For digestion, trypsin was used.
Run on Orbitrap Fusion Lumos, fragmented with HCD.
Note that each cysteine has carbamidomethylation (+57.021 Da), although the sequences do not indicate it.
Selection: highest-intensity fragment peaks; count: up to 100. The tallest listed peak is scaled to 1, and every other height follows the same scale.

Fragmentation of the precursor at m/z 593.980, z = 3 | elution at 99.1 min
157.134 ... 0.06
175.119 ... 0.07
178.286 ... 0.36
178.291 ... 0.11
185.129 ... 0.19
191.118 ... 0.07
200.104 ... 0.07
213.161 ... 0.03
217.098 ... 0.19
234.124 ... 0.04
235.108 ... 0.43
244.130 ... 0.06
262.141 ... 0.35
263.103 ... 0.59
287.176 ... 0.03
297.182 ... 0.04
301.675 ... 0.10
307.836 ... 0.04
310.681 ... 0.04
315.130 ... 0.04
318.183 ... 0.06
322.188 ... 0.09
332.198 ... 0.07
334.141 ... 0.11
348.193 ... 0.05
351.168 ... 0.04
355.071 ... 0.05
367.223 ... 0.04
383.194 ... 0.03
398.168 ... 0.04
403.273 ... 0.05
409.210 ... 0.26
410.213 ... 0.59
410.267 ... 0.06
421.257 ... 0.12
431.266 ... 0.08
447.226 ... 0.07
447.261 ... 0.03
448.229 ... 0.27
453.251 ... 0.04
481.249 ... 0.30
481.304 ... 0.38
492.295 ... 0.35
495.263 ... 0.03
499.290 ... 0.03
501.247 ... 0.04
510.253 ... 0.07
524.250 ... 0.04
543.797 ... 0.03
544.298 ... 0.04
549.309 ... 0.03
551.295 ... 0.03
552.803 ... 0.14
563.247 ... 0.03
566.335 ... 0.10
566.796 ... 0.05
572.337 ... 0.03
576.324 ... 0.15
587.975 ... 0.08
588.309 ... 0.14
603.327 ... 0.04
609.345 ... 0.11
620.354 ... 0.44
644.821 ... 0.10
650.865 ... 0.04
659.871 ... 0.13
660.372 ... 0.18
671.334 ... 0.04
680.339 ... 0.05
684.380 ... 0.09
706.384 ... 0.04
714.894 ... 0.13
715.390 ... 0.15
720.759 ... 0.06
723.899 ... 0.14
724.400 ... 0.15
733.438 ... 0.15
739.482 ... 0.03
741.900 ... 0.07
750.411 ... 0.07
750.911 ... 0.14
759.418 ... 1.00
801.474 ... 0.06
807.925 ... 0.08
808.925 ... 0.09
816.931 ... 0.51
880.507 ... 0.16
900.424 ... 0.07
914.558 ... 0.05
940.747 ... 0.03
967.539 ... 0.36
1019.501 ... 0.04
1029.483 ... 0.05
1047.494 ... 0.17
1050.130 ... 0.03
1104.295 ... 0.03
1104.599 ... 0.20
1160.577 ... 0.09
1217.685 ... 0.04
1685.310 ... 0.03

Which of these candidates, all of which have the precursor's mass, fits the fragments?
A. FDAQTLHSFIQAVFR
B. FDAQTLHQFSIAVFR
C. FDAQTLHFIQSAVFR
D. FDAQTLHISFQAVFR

Candidate A, FDAQTLHSFIQAVFR.

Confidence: 0.99
Fragment assignments:
ion	m/z
y1 +R	175.119
y2 +F	322.188
y3 +V	421.257
y4 +A	492.295
y5 +Q	620.354
y5++	310.681
y6 +I	733.438
y6++	367.223
y7 +F	880.507
y8 +S	967.539
y9 +H	1104.599
y9++	552.803
y10 +L	1217.685
y10++	609.345
y11++ +T	659.871
y12++ +Q	723.899
y13++ +A	759.418
y14++ +D	816.931
b2 +FD	263.103
b3 +A	334.141
b5 +QT	563.247
b8 +LHS	900.424
b9 +F	1047.494
b9++	524.250
b10 +I	1160.577
b11++ +Q	644.821
b12++ +A	680.339
y5-NH3	603.327
y9-H2O++	543.797
y11-H2O++	650.865
y12-H2O++	714.894
y12-NH3++	715.390
y13-H2O++	750.411
y13-NH3++	750.911
y14-H2O++	807.925
b9-H2O	1029.483
b12-H2O++	671.334
a2	235.108
a9	1019.501
precursor-H2O+++	587.975
precursor-NH3+++	588.309
internal AQ	200.104
internal DAQ	315.130
internal AVF	318.183
internal SFI	348.193
y9-H2O++ isotope	544.298
y11++ isotope	660.372
y12++ isotope	724.400